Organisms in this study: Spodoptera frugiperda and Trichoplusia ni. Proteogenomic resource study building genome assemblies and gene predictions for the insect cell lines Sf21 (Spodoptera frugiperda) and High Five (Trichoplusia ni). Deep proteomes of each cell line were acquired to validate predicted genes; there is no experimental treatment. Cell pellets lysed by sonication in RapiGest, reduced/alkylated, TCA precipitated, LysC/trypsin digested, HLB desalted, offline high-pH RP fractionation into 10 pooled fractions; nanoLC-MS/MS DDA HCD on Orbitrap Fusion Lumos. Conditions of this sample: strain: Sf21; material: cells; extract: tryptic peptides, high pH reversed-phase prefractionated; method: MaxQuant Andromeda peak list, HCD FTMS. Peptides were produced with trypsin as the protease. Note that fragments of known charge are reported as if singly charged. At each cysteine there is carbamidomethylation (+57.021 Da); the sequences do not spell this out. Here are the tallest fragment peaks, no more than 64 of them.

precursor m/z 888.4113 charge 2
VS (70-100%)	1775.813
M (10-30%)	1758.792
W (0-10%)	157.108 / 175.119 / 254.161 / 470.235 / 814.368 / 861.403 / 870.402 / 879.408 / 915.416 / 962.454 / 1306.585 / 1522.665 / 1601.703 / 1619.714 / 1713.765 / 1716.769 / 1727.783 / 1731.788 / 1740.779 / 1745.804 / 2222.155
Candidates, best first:
1) RPSESQETPNSASTER (confidence 90%)
Molecular formula: C69H114N24O31
Share of listed intensity explained: 75%
Cleavages seen: 6 of 15
Residues whose order the peaks leave open: S3-E4, S5-E7, P9-E15
Annotation:
mz,ion
175.119,y1
861.403,y8
962.454,y9
1306.585,y12
1522.665,y14
1619.714,y15
254.161,b2
470.235,b4
814.368,b7
915.416,b8
1601.703,b15
157.108,y1-H2O
879.408,precursor-H2O++
1775.813,precursor